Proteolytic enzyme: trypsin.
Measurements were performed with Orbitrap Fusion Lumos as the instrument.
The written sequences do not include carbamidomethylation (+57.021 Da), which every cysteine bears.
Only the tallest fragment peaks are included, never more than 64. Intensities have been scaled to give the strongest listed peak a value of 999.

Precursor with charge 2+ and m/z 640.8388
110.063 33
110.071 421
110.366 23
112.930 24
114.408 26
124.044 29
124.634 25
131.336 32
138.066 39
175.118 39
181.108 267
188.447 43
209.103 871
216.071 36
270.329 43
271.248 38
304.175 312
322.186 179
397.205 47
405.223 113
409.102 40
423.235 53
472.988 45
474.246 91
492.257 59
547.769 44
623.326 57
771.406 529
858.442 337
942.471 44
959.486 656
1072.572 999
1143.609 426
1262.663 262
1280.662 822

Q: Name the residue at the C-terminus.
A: Arginine, symbol R.

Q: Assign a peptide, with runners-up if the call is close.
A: HALTSPSLGGQGR 99%

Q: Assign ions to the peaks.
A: 175.118 = y1; 474.246 = y5; 771.406 = y8; 858.442 = y9; 959.486 = y10; 1072.572 = y11; 1143.609 = y12; 209.103 = b2; 322.186 = b3; 423.235 = b4; 942.471 = y10-NH3; 304.175 = b3-H2O; 405.223 = b4-H2O; 492.257 = b5-H2O; 181.108 = a2; 1280.662 = parent; 110.071 = Imm-H

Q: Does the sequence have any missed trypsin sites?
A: Count: 0.

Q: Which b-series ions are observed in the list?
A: b2, b3 and b4.